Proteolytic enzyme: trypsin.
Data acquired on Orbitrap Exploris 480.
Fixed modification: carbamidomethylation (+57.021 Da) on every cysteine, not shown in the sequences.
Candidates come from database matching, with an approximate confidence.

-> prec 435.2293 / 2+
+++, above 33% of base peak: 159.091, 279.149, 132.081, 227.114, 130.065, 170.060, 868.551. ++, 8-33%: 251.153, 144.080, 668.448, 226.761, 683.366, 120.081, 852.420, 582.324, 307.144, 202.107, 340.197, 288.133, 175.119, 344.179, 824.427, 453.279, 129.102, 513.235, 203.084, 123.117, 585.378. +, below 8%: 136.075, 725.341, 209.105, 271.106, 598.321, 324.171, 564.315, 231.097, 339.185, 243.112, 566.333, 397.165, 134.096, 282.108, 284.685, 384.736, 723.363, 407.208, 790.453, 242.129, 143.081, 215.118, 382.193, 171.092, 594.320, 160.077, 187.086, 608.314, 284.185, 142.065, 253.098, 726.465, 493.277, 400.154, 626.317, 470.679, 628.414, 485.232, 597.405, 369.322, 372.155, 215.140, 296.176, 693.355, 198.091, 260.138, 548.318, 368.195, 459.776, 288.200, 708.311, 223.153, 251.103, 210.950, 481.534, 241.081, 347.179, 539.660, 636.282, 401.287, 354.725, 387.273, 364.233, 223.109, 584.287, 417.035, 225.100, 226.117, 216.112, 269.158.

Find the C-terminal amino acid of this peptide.
A = alanine.

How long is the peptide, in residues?
The peptide has 7 residues.

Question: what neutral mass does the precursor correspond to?
868.444 Da [(m/z − 1.00728) × 2].

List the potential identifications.
WTEIIHA
Posterior probability: 0.99

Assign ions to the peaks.
159.09 W immonium | 209.11 y(2)-H2O | 227.11 y(2) | 260.14 a(2) | 288.13 b(2) | 340.20 y(3) | 344.18 internal TEI | 364.23 internal IIH | 453.28 y(4) | 493.28 internal EIIH | 564.32 y(5)-H2O | 582.32 y(5) | 683.37 y(6)

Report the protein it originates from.
BATXCRISP1 (A0A1L8D673, Bothrops atrox), residues 105 to 111.

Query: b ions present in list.
b2.

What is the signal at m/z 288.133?
m/z 288.133 = b(2); the first 2 residues (WT), charge 1+.